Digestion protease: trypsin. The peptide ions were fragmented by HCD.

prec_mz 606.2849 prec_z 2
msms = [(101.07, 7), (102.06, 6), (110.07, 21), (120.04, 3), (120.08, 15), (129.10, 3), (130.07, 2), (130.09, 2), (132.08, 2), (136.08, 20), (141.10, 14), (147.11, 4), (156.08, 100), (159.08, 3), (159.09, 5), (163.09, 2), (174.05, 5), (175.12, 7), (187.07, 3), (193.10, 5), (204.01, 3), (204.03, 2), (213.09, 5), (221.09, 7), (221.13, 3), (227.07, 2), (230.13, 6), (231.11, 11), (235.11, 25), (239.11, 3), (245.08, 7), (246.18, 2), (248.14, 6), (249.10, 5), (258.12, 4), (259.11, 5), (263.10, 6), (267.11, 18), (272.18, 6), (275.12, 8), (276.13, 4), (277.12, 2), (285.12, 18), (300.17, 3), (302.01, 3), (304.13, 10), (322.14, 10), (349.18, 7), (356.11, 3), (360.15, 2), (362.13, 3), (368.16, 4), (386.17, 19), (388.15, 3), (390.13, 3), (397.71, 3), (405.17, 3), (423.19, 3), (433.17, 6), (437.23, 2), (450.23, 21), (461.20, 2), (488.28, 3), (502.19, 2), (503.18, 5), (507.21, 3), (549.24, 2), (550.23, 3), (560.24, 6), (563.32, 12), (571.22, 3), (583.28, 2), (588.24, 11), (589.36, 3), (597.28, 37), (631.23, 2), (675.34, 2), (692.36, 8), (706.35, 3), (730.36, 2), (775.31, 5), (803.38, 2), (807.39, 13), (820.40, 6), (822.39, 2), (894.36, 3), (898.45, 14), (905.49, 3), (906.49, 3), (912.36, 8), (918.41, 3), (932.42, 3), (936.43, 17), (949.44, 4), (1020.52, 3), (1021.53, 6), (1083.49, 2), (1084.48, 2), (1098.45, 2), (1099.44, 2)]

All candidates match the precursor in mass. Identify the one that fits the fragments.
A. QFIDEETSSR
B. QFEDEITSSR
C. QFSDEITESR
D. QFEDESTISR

Answer: B
The b and y ions that match come to 6 for A, 10 for B, 4 for C and 8 for D.

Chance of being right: 90%
Annotated peaks:
- 101.07: a1
- 102.06: imm. E
- 120.08: imm. F
- 175.12: y1
- 248.14: a2
- 258.12: b2-H2O
- 259.11: b2-NH3
- 276.13: b2
- 349.18: y3
- 388.15: b3-NH3
- 405.17: b3
- 450.23: y4
- 502.19: b4-H2O
- 503.18: b4-NH3
- 563.32: y5
- 597.28: precursor-H2O++
- 631.23: b5-H2O
- 675.34: y6-NH3
- 692.36: y6
- 807.39: y7
- 918.41: y8-H2O
- 936.43: y8
- 1083.49: y9
Apparently also in the isolation window: DFENSMNQVK/2 at m/z 606.27, with y1 147.11, b2 263.10, y4 488.28, y6 706.35, y7 820.40, y8 949.44